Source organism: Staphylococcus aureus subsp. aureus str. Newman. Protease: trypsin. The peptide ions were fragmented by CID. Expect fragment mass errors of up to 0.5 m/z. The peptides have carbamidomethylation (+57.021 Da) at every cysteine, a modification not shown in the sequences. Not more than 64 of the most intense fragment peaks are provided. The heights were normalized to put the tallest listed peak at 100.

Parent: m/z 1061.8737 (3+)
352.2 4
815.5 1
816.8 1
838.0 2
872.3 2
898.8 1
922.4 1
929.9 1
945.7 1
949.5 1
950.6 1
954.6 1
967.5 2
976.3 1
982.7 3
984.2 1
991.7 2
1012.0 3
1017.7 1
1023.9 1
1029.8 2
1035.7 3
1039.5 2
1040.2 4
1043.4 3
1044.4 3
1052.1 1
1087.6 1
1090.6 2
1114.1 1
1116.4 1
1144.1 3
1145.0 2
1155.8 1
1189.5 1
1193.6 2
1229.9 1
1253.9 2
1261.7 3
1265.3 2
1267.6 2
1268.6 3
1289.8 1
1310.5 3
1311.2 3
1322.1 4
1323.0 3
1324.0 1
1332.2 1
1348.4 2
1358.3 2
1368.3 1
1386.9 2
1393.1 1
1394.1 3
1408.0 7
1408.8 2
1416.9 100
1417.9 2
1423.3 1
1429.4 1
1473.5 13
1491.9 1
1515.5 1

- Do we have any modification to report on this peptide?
  Yes, the peptide has a heavy SILAC label on R20 and a heavy SILAC label on K31.

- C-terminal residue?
  Lysine [K].

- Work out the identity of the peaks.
  y23++ = 1144.1, y26++ = 1310.5, y28++ = 1416.9, y29++ = 1473.5, b3+ = 352.2

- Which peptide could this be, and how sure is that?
  THIPDSFVIAGNVGTPEGVR[Label:13C(6)15N(4)]ELENAGADATK[Label:13C(6)15N(2)] [99%]

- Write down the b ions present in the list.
  b3.

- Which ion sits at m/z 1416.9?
  m/z 1416.9 = y28++; the last 28 residues (PDSFVIAGNVGTPEGVRELENAGADATK), charge 2+.